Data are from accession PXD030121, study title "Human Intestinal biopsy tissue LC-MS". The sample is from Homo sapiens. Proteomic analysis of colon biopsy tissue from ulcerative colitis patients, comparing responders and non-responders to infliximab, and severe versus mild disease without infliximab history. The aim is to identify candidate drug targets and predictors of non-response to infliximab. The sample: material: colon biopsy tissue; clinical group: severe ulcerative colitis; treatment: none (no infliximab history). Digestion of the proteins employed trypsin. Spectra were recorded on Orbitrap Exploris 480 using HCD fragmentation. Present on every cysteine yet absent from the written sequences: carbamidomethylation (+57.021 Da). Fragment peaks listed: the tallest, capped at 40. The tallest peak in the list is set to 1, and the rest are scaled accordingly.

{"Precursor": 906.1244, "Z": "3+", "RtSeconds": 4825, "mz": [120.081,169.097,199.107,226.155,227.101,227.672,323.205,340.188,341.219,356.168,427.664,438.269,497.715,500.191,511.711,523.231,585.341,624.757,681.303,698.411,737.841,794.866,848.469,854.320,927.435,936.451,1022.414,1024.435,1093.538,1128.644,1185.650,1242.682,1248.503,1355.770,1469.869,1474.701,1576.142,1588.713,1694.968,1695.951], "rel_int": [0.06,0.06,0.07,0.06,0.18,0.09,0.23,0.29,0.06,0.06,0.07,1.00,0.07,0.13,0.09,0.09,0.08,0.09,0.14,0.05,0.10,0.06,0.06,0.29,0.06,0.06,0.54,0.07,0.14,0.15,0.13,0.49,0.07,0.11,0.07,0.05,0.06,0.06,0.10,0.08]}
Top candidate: THTCPPCPAPELLGGPSVFLFPPKP
Assignment confidence: 0.99
Also possible: none
Mods: only the fixed ones | Formula: C126H190N30O33S2 | Calculated mass: 2715.3553 Da | Precursor mass error: -1.4 ppm | Share of listed intensity explained: 88% | Cleavages seen: 13 of 24 | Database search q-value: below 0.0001 | Observed mass: 2715.351 Da | Stretches of unproven order: T1-C4, P5-C7, P8-A9, P10-E11, P16-V18, P23-P25
Interpreted peaks: y3 at 341.219, y4 at 438.269, y5 at 585.341, y6 at 698.411, y10 at 1128.644, y11 at 1185.650, y12 at 1242.682, y13 at 1355.770, y16 at 1694.968, b4 at 500.191, b7 at 854.320, b7++ at 427.664, b9 at 1022.414, b9++ at 511.711, b11 at 1248.503, b11++ at 624.757, b12++ at 681.303, b13 at 1474.701, b13++ at 737.841, b15 at 1588.713, b15++ at 794.866, b18++ at 936.451, y2-H2O at 226.155, y3-H2O at 323.205, b18-H2O++ at 927.435, internal PA at 169.097, internal PE-CO at 199.107, internal PE at 227.101, internal PEL at 340.188, internal PPCPA at 523.231, Imm-F at 120.081